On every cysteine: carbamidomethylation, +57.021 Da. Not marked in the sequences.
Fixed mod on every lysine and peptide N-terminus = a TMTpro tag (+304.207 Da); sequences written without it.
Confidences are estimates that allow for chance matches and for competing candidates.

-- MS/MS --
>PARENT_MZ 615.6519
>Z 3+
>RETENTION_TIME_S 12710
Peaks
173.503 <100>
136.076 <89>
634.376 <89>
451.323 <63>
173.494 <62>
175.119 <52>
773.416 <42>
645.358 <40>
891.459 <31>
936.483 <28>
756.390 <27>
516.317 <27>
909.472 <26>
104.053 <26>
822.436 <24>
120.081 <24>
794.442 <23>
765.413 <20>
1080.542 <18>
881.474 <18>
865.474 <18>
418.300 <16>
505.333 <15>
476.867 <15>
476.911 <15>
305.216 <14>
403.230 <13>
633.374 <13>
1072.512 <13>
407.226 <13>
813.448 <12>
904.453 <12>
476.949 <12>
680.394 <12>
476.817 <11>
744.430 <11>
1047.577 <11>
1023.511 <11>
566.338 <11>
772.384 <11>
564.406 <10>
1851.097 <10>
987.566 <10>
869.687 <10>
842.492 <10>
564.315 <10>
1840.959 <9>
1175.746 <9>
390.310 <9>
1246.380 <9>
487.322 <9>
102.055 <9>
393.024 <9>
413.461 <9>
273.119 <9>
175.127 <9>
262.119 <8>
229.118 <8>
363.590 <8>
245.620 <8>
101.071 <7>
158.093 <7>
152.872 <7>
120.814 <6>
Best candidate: ISEMGSYQELLDR (0.99)
Mods: only the fixed ones | Calculated mass: 1843.9311 Da | Precursor error: +1.5 ppm | Intensity explained: 55% | Cleavages seen: 11 of 12 | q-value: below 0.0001 | Protein match: Multidrug resistance-associated protein 1 (Abcc1, O35379) | Protein positions: 846-858 | Organism: Mus musculus | Residues the ladder does not order: L11-D12
Assignments: y1+ at 175.119; y3+ at 403.230; y4+ at 516.317; y5+ at 645.358; y6+ at 773.416; y7+ at 936.483; y8+ at 1023.511; y9+ at 1080.542; b1+ at 418.300; b2+ at 505.333; b3+ at 634.376; b4+ at 765.413; b5+ at 822.436; b6+ at 909.472; y1-NH3+ at 158.093; y2-NH3+ at 273.119; y6-NH3+ at 756.390; b2-H2O+ at 487.322; b6-H2O+ at 891.459; a1+ at 390.310; a5+ at 794.442; a6+ at 881.474; internal-LD at 229.118; imm. Q at 101.071; imm. E at 102.055; imm. M at 104.053; imm. Y at 136.076; cleaved tag at 305.216

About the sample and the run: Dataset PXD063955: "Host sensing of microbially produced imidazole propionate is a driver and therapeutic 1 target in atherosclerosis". Species of origin: Mus musculus. Proteolytic enzyme: trypsin. Fragmentation was carried out by HCD, with Orbitrap Fusion as the instrument.